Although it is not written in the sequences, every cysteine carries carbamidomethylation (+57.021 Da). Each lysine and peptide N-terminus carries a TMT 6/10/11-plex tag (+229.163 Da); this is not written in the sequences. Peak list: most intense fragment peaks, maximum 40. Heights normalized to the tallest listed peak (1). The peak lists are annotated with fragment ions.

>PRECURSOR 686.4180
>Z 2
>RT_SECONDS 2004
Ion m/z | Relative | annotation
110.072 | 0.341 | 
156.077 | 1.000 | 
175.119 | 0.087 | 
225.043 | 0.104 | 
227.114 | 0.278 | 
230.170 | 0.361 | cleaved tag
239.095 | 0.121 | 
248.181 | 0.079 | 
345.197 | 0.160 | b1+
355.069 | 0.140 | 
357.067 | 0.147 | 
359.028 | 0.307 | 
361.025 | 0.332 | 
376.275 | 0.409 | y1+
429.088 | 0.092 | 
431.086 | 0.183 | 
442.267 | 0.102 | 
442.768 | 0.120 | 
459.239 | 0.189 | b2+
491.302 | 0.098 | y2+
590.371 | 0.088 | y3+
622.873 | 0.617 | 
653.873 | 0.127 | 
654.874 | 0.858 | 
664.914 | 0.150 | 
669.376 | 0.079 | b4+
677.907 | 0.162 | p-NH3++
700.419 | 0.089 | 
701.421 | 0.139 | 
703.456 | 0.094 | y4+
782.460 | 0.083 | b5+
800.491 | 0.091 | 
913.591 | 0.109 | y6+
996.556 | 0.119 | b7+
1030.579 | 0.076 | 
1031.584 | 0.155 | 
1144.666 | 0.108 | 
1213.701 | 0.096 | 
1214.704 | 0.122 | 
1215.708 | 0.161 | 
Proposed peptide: DNPILVDK (prob. 99%)
PTMs: only the fixed ones
Formula: C56[13C]8H108N12[15N]2O18
Calculated monoisotopic mass: 1370.8175 Da
Error: +2.9 ppm
Matched intensity: 24%
Bond coverage: 6 of 7
Neutral mass: 1370.821 Da
Residues whose order the peaks leave open: P3-I4

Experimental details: The material is from Oceanidesulfovibrio marinus. The sample: run type: fraction series; strain: CS1; material: cells. For digestion, trypsin was used. Fragment spectra were generated by HCD and measured on Q Exactive Plus.